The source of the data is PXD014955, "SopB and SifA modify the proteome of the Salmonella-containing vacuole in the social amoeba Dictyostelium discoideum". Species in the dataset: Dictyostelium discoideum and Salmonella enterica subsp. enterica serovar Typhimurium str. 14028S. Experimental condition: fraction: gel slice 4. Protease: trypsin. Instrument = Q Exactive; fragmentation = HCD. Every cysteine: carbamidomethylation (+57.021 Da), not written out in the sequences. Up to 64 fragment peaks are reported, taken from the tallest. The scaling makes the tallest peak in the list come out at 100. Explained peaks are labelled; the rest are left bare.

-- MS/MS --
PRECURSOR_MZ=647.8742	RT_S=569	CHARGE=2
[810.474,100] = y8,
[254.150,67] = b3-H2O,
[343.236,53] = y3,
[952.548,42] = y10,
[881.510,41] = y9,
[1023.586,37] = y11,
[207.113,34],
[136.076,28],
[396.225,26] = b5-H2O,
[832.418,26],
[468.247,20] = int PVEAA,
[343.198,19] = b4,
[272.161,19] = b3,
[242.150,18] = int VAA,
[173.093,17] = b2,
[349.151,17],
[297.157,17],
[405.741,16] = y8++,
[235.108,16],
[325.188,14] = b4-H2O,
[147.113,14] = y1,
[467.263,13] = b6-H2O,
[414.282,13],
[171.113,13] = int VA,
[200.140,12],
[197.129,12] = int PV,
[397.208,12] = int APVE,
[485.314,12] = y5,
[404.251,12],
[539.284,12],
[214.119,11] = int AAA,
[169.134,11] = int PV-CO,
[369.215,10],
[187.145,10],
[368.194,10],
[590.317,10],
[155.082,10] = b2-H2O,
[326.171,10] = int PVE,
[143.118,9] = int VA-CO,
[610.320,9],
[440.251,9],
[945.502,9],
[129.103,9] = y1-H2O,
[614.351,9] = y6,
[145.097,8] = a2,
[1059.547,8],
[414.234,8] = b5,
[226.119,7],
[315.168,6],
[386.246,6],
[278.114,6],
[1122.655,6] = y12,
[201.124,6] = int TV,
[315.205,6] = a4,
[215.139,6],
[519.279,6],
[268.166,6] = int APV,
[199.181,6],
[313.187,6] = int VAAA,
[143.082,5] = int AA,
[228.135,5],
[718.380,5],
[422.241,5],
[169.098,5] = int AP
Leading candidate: ATVAAAPVEAAPVK
Match probability: 99%
Competing matches: -
Molecular formula: C58H99N15O18 | Theoretical neutral mass: 1293.7293 Da | Cleavages seen: 9 of 13 | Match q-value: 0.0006 | From protein: Ribosomal protein L1 family protein (DDB_G0267850, Q55G29)